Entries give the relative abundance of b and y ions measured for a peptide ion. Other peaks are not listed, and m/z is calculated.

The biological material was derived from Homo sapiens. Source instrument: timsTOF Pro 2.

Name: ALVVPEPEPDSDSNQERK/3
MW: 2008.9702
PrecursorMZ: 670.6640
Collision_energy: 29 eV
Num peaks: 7
284.20 100 b3+
588.27 76 y10++
765.84 71 y13++
814.36 61 y14++
913.43 52 y16++
963.45 45 y8+
1175.53 27 y10+

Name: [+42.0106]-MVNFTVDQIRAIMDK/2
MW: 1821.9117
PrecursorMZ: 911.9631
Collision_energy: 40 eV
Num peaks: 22
262.14 58 y2+
273.13 69 b2+
387.17 100 b3+
393.18 70 y3+
534.24 27 b4+
577.30 44 y5+
635.29 70 b5+
733.40 52 y6+
734.35 36 b6+
846.49 47 y7+
849.38 25 b7+
974.55 39 y8+
977.44 49 b8+
1089.57 53 y9+
1090.52 51 b9+
1188.64 47 y10+
1246.62 45 b10+
1289.69 61 y11+
1317.66 28 b11+
1430.75 34 b12+
1561.79 25 b13+
1676.81 33 b14+

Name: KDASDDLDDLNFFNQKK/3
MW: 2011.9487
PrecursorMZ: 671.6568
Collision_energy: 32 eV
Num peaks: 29
315.17 50 b3+
332.69 76 y5++
406.23 63 y6++
430.69 53 b8++
463.25 39 y7++
488.20 80 b9++
517.23 28 b5+
517.31 100 y4+
519.79 51 y8++
601.76 51 b11++
632.25 49 b6+
664.38 57 y5+
675.30 57 b12++
691.36 49 y11++
745.34 69 b7+
748.87 42 y12++
805.85 42 b14++
806.39 66 y13++
811.45 66 y6+
849.90 32 y14++
860.36 72 b8+
885.42 43 y15++
925.49 56 y7+
942.93 49 y16++
975.39 92 b9+
1038.57 16 y8+
1088.47 29 b10+
1153.60 26 y9+
1202.52 27 b11+

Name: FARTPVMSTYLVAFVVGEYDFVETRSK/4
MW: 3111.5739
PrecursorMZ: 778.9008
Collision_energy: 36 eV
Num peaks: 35
445.73 66 b8++
476.26 33 b4+
491.29 34 y4+
496.26 45 b9++
572.79 62 y9++
577.79 85 b10++
620.34 26 y5+
634.33 68 b11++
637.31 54 y10++
665.82 51 y11++
672.38 37 b6+
683.86 30 b12++
715.35 36 y12++
719.38 40 b13++
719.40 53 y6+
764.89 42 y13++
803.42 42 b7+
838.42 100 y14++
842.45 31 b15++
866.47 54 y7+
873.94 39 y15++
890.46 34 b8+
891.98 69 b16++
923.47 51 y16++
980.01 67 y17++
981.50 28 y8+
991.50 9 b9+
1112.07 66 y19++
1144.56 54 y9+
1154.57 36 b10+
1155.59 4 y20++
1267.65 11 b11+
1273.61 23 y10+
1330.63 30 y11+
1429.70 17 y12+

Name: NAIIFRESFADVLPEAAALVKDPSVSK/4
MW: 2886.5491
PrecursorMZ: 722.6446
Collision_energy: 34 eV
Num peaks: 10
299.17 66 b3+
412.26 72 b4+
517.30 59 y5+
632.32 28 y6+
706.39 100 y14++
760.42 81 y7+
859.49 62 y8+
972.57 24 y9+
1043.61 40 y10+
1411.78 42 y14+

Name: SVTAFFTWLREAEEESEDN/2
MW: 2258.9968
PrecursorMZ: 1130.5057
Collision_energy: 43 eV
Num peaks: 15
248.09 58 y2+
377.13 100 y3+
464.16 43 y4+
506.26 63 b5+
593.20 44 y5+
722.25 29 y6+
754.38 52 b7+
851.29 54 y7+
922.33 37 y8+
940.46 43 b8+
1053.54 26 b9+
1207.47 59 y10+
1209.64 26 b10+
1409.72 36 b12+
1538.76 12 b13+

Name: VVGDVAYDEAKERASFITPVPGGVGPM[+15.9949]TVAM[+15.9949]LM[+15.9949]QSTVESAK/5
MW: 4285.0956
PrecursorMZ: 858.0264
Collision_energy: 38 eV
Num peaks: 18
371.19 83 b4+
434.22 44 y4+
533.29 57 y5+
634.34 89 y6+
721.37 62 y7+
752.38 98 b14++
795.89 100 b15++
849.43 26 y8+
925.97 77 b17++
948.43 61 b9+
976.49 73 b18++
992.97 33 y19++
1025.02 83 b19++
1074.55 20 b20++
1147.56 95 b11+
1229.63 86 b24++
1276.61 36 b12+
1427.71 64 y28++

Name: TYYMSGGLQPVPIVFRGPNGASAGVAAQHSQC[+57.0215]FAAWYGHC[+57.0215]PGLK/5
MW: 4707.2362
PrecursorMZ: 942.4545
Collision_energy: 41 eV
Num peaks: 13
265.12 54 b2+
414.27 33 y4+
428.18 63 b3+
559.22 47 b4+
574.30 46 y5+
760.30 54 b7+
768.38 80 y7+
873.38 74 b8+
891.40 100 y15++
982.51 54 b18++
1001.44 58 b9+
1294.61 49 b12+
1406.67 90 y12+

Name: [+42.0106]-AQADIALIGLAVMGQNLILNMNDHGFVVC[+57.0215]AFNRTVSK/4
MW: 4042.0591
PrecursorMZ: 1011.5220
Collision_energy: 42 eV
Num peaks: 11
428.18 57 b4+
434.26 61 y4+
541.26 69 b5+
612.30 61 b6+
725.38 58 b7+
838.47 100 b8+
1048.49 58 y18++
1079.61 40 b11+
1181.61 47 y10+
1367.68 18 y24++
1518.25 48 y27++

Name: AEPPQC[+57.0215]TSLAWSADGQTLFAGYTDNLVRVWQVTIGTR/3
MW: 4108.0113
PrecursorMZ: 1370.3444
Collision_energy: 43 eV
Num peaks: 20
523.25 41 b5+
646.39 36 y6+
683.28 70 b6+
771.45 67 y13++
774.45 55 y7+
871.36 48 b8+
960.53 57 y8+
984.45 58 b9+
989.53 35 y17++
1025.05 54 y18++
1055.48 42 b10+
1098.58 63 y19++
1205.65 49 y21++
1241.56 95 b11+
1298.19 32 y23++
1391.22 9 y25++
1434.74 60 y26++
1514.66 29 b14+
1527.78 100 y27++
1563.29 57 y28++